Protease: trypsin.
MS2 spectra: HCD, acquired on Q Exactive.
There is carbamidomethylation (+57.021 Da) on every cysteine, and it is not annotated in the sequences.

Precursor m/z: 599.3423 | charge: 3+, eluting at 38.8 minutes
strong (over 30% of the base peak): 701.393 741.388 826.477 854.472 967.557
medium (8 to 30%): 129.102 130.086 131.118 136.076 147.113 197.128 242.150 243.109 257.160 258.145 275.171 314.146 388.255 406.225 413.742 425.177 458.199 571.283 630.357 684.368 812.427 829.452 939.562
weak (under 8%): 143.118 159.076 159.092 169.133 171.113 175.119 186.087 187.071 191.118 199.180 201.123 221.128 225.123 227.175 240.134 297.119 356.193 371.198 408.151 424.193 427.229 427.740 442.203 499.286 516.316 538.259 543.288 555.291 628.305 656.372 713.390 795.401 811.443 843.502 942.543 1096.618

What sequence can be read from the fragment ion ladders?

Neutral precursor mass: 1795.005 Da, from m/z 599.3423 at charge 3+.

y ladder, read from the C-terminal end, beginning with water plus a proton (19.018):
y1 147.113: +128.095 = K
y2 275.171: +128.058 = Q
y3 388.255: +113.084 = L/I
y4 516.316: +128.061 = Q
y5 630.357: +114.041 = N
y6 701.393: +71.036 = A
y7 829.452: +128.059 = Q
y8 942.543: +113.091 = L/I
Last y ion to whole peptide (MH+): 853.47 = a gap, left open

For the b series, read from the N-terminus and start from a proton (1.007):
b 187.071: +186.064 = maybe W, or A + D, or E + G; order not shown
b 458.199: +271.128 = maybe D + R; order not shown
b 571.283: +113.084 = L/I
b 684.368: +113.085 = L/I
b 741.388: +57.020 = G
b 854.472: +113.084 = L/I
b 967.557: +113.085 = L/I

Together the steps give <gap 186.064><gap 271.128>LLGLLQANQLQK, with each open stretch written as its mass. Leu and Ile weigh the same, so both are written L.

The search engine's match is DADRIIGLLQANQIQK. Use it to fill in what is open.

186.064 = DA (calculated 186.064)
271.128 = DR (calculated 271.128)
Calculated mass 1794.995 Da; observed 1795.005 Da.

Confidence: confident
Peak annotations:
- 129.10: y1-H2O
- 130.09: y1-NH3
- 143.12: int IG-CO
- 147.11: y1
- 159.08: a2
- 171.11: int IG
- 186.09: int AN
- 187.07: b2
- 199.18: int II-CO
- 227.18: int II
- 242.15: int LQ
- 243.11: int NQ
- 257.16: y2-H2O
- 258.15: y2-NH3
- 275.17: y2
- 314.15: int QAN
- 356.19: int NQI
- 371.20: b7++
- 388.26: y3
- 427.23: int LQAN
- 427.74: b8++
- 442.20: int QANQ
- 458.20: b4
- 499.29: y4-NH3
- 516.32: y4
- 543.29: a5
- 571.28: b5
- 630.36: y5
- 656.37: a6
- 684.37: b6
- 701.39: y6
- 713.39: a7
- 741.39: b7
- 812.43: y7-NH3
- 826.48: a8
- 829.45: y7
- 854.47: b8
- 939.56: a9
- 942.54: y8
- 967.56: b9